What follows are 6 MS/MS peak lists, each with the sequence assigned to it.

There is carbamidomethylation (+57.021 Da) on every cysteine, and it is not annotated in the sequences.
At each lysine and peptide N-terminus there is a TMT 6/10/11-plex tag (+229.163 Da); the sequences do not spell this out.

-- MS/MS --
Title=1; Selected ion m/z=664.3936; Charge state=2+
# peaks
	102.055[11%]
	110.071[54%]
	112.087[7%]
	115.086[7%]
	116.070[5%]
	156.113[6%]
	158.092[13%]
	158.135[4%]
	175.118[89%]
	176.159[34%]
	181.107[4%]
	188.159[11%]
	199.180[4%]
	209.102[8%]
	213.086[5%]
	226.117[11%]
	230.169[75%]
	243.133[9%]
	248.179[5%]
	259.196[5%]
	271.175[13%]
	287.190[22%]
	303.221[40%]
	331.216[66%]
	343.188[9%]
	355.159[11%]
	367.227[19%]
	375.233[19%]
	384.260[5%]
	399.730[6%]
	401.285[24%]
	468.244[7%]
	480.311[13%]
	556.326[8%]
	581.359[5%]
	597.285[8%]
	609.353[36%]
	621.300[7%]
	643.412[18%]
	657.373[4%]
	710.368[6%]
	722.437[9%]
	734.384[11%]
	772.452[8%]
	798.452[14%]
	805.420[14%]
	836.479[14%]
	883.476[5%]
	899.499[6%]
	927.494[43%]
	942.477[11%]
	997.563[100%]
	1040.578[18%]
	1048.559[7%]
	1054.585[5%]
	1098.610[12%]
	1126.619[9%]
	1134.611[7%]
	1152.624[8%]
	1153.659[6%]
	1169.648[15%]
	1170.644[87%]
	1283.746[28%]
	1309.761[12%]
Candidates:
  TPQELELLR	near certain, 99%
Elemental formula: C56[13C]4H103N14[15N]O18
Intensity explained: 53%
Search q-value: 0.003
Source protein: Xaa-Pro dipeptidase (NEMVEDRAFT_v1g236342, A7RHF5)
Position in protein: 188-196
Organism: Nematostella vectensis
Fragment ions: [(175.12, "y1 +R"), (401.29, "y3 +LL"), (643.41, "y5 +LE"), (772.45, "y6 +E"), (997.56, "y8 +PQ"), (331.22, "b1 +T"), (556.33, "b3 +PQ"), (798.45, "b5 +EL"), (927.49, "b6 +E"), (1040.58, "b7 +L"), (1153.66, "b8 +L"), (158.09, "y1-NH3"), (271.18, "y2-NH3"), (384.26, "y3-NH3"), (883.48, "y7-NH3"), (303.22, "a1"), (899.50, "a6"), (226.12, "PQ internal"), (243.13, "EL internal"), (355.16, "PQE internal"), (468.24, "PQEL internal"), (597.29, "PQELE internal"), (710.37, "PQELEL internal"), (102.06, "E immonium"), (112.09, "R-NH3 immonium"), (230.17, "intact tag")]

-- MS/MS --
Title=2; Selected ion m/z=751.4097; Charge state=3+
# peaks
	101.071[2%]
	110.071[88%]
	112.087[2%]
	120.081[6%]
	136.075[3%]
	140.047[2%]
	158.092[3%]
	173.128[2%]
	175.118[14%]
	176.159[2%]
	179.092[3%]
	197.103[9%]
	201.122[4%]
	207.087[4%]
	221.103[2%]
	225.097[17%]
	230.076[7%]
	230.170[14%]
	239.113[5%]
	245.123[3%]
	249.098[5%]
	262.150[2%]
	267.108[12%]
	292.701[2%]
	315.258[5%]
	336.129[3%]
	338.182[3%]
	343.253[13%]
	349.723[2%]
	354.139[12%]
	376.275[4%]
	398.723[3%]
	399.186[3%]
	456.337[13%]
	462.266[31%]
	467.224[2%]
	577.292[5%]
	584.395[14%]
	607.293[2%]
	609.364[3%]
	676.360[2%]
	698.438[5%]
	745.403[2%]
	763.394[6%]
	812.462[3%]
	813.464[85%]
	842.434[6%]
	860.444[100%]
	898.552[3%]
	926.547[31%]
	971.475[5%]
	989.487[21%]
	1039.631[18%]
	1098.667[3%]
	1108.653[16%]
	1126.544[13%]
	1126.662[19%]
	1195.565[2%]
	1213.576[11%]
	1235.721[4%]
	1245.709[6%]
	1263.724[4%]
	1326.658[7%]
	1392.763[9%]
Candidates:
  ILQNDILSHEPSVDSLSR	near certain, 99%
Elemental formula: C94[13C]4H163N26[15N]O33
Intensity explained: 95%
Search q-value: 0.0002
Fragment ions: [(175.12, "y1 +R"), (262.15, "y2 +S"), (462.27, "y4 +SL"), (577.29, "y5 +D"), (676.36, "y6 +V"), (763.39, "y7 +S"), (860.44, "y8 +P"), (989.49, "y9 +E"), (1126.54, "y10 +H"), (1213.58, "y11 +S"), (607.29, "y11^2"), (1326.66, "y12 +L"), (343.25, "b1 +I"), (456.34, "b2 +L"), (584.40, "b3 +Q"), (698.44, "b4 +N"), (813.46, "b5 +D"), (926.55, "b6 +I"), (1039.63, "b7 +L"), (1126.66, "b8 +S"), (1263.72, "b9 +H"), (1392.76, "b10 +E"), (158.09, "y1-NH3"), (245.12, "y2-NH3"), (842.43, "y8-H2O"), (971.48, "y9-H2O"), (1195.57, "y11-H2O"), (1108.65, "b8-H2O"), (1245.71, "b9-H2O"), (315.26, "a1"), (898.55, "a6"), (1098.67, "a8"), (1235.72, "a9"), (173.13, "LS-CO internal"), (197.10, "SH-CO internal"), (201.12, "LS internal"), (207.09, "SH-H2O internal"), (225.10, "SH internal"), (230.08, "ND internal"), (239.11, "HE-CO internal"), (249.10, "HE-H2O internal"), (267.11, "HE internal"), (336.13, "SHE-H2O internal"), (338.18, "LSH internal"), (354.14, "SHE internal"), (399.19, "PSVD internal"), (467.22, "LSHE internal"), (101.07, "Q immonium"), (110.07, "H immonium"), (112.09, "R-NH3 immonium"), (230.17, "intact tag")]

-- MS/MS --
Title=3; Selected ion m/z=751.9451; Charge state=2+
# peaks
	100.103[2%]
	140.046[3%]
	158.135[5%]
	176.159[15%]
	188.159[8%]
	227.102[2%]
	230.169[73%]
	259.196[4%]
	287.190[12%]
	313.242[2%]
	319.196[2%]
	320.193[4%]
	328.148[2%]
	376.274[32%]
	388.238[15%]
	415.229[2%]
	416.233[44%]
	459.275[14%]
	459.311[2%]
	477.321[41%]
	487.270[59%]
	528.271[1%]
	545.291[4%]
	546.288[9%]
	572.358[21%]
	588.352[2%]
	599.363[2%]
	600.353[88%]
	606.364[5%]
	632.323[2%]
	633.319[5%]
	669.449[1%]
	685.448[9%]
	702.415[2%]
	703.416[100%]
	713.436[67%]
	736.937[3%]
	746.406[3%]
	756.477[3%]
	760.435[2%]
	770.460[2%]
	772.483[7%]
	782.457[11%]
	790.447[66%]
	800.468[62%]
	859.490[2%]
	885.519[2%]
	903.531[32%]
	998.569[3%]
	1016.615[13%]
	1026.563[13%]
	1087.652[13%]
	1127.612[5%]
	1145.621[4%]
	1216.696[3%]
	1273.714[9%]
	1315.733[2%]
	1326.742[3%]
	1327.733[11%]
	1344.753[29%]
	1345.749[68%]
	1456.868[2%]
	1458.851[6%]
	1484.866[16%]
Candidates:
  GEALLSPETK	near certain, 99%
Elemental formula: C61[13C]8H117N13[15N]2O21
Intensity explained: 76%
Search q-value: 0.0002
Source protein: Thyroglobulin type-1 domain-containing protein (NEMVEDRAFT_v1g107430, A7S7C1)
Position in protein: 80-89
Organism: Nematostella vectensis
Fragment ions: [(376.27, "y1 +K"), (477.32, "y2 +T"), (606.36, "y3 +E"), (703.42, "y4 +P"), (790.45, "y5 +S"), (903.53, "y6 +L"), (1016.62, "y7 +L"), (1087.65, "y8 +A"), (1216.70, "y9 +E"), (287.19, "b1 +G"), (416.23, "b2 +E"), (487.27, "b3 +A"), (600.35, "b4 +L"), (713.44, "b5 +L"), (800.47, "b6 +S"), (1026.56, "b8 +PE"), (1127.61, "b9 +T"), (459.31, "y2-H2O"), (588.35, "y3-H2O"), (885.52, "y6-H2O"), (782.46, "b6-H2O"), (259.20, "a1"), (388.24, "a2"), (459.28, "a3"), (572.36, "a4"), (998.57, "a8"), (227.10, "PE internal"), (328.15, "PET internal"), (230.17, "intact tag")]

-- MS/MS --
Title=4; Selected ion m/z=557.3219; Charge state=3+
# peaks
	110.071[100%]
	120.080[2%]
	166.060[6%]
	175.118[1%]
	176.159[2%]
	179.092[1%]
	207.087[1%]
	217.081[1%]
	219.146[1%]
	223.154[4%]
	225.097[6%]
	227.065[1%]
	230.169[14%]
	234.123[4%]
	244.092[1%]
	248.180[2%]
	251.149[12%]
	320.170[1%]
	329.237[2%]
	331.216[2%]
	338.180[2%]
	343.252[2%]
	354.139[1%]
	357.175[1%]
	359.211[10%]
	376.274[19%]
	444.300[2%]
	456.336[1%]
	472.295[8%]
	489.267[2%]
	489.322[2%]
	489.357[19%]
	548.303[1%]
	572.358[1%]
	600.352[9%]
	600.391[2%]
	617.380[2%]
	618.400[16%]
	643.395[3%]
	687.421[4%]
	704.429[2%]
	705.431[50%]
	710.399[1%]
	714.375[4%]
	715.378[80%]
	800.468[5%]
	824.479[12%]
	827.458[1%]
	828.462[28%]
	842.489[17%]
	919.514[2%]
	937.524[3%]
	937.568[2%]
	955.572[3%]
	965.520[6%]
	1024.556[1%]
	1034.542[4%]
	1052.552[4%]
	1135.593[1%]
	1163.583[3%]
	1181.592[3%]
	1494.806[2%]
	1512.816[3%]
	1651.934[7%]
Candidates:
  ELQDLHSELK	near certain, 99%
Elemental formula: C68[13C]8H126N16[15N]2O23
Intensity explained: 88%
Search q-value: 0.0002
Source protein: Uncharacterized protein (NEMVEDRAFT_v1g160673, A7RMS6)
Position in protein: 99-108
Organism: Nematostella vectensis
Fragment ions: [(376.27, "y1 +K"), (489.36, "y2 +L"), (618.40, "y3 +E"), (705.43, "y4 +S"), (842.49, "y5 +H"), (955.57, "y6 +L"), (359.21, "b1 +E"), (472.30, "b2 +L"), (600.35, "b3 +Q"), (715.38, "b4 +D"), (828.46, "b5 +L"), (965.52, "b6 +H"), (1052.55, "b7 +S"), (1181.59, "b8 +E"), (600.39, "y3-H2O"), (687.42, "y4-H2O"), (824.48, "y5-H2O"), (937.57, "y6-H2O"), (1034.54, "b7-H2O"), (1163.58, "b8-H2O"), (331.22, "a1"), (444.30, "a2"), (572.36, "a3"), (800.47, "a5"), (937.52, "a6"), (1024.56, "a7"), (207.09, "HS-H2O internal"), (217.08, "SE internal"), (223.15, "LH-CO internal"), (225.10, "HS internal"), (244.09, "QD internal"), (251.15, "LH internal"), (320.17, "LHS-H2O internal"), (338.18, "LHS internal"), (354.14, "HSE internal"), (357.18, "LQD internal"), (110.07, "H immonium"), (230.17, "intact tag")]

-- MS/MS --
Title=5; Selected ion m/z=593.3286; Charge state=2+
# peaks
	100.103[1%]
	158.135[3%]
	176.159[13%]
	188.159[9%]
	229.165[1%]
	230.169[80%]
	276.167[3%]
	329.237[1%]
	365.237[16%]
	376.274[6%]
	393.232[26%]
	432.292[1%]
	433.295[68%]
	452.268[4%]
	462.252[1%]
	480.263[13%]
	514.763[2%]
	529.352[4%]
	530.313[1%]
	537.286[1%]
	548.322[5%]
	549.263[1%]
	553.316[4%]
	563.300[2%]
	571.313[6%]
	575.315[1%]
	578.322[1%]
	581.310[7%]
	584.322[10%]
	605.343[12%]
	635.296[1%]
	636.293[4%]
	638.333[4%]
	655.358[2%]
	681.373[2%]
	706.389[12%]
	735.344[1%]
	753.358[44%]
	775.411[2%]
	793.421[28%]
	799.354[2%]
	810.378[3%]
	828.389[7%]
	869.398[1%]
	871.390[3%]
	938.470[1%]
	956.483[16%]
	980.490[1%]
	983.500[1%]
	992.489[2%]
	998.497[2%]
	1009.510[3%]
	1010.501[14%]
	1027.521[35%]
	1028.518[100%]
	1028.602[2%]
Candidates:
  YSTGDGK	near certain, 99%
Elemental formula: C46[13C]8H86N10[15N]2O17
Intensity explained: 59%
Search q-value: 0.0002
Source protein: Uncharacterized protein (NEMVEDRAFT_v1g243450, A7S7W7)
Position in protein: 627-633
Organism: Nematostella vectensis
Fragment ions: [(376.27, "y1 +K"), (433.30, "y2 +G"), (548.32, "y3 +D"), (605.34, "y4 +G"), (706.39, "y5 +T"), (793.42, "y6 +S"), (393.23, "b1 +Y"), (480.26, "b2 +S"), (581.31, "b3 +T"), (638.33, "b4 +G"), (753.36, "b5 +D"), (810.38, "b6 +G"), (530.31, "y3-H2O"), (775.41, "y6-H2O"), (462.25, "b2-H2O"), (563.30, "b3-H2O"), (735.34, "b5-H2O"), (365.24, "a1"), (452.27, "a2"), (553.32, "a3"), (584.32, "precursor-H2O^2"), (230.17, "intact tag")]

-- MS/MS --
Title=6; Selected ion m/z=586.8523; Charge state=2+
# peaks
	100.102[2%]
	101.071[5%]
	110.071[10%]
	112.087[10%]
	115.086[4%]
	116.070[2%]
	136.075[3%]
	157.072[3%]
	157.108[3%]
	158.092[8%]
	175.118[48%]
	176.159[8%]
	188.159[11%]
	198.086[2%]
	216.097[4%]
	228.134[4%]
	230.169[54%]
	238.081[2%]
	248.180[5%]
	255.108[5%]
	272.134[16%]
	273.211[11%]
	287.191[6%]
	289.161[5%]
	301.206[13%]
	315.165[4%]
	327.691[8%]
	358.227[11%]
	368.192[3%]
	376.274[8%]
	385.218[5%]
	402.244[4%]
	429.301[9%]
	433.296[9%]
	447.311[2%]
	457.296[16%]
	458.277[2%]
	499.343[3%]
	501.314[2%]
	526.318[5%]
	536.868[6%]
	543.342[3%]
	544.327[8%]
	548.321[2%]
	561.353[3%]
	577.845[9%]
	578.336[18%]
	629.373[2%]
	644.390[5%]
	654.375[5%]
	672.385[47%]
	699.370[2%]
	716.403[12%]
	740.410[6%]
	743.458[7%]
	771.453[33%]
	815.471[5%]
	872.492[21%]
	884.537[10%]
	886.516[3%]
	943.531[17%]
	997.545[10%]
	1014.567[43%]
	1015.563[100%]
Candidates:
  AGVSQVLNR	near certain, 99%
Elemental formula: C47[13C]4H90N15[15N]O15
Intensity explained: 59%
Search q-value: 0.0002
Source protein: DNA-directed RNA polymerase subunit beta (NEMVEDRAFT_v1g189883, A7SHD8)
Position in protein: 468-476
Organism: Nematostella vectensis
Fragment ions: [(175.12, "y1 +R"), (289.16, "y2 +N"), (402.24, "y3 +L"), (501.31, "y4 +V"), (629.37, "y5 +Q"), (716.40, "y6 +S"), (815.47, "y7 +V"), (872.49, "y8 +G"), (301.21, "b1 +A"), (358.23, "b2 +G"), (457.30, "b3 +V"), (544.33, "b4 +S"), (672.39, "b5 +Q"), (771.45, "b6 +V"), (884.54, "b7 +L"), (157.11, "y1-H2O"), (158.09, "y1-NH3"), (272.13, "y2-NH3"), (385.22, "y3-NH3"), (699.37, "y6-NH3"), (526.32, "b4-H2O"), (654.38, "b5-H2O"), (273.21, "a1"), (429.30, "a3"), (644.39, "a5"), (743.46, "a6"), (577.85, "precursor-H2O^2"), (578.34, "precursor-NH3^2"), (198.09, "SQ-H2O internal"), (216.10, "SQ internal"), (228.13, "QV internal"), (315.17, "VSQ internal"), (101.07, "Q immonium"), (112.09, "R-NH3 immonium"), (230.17, "intact tag")]

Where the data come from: Sample origin: Nematostella vectensis. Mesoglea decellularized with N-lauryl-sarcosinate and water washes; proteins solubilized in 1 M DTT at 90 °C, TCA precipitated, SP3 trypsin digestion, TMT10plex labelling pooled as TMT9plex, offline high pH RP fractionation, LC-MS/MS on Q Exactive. The peptides come from proteins digested with trypsin. Which instrument? Q Exactive.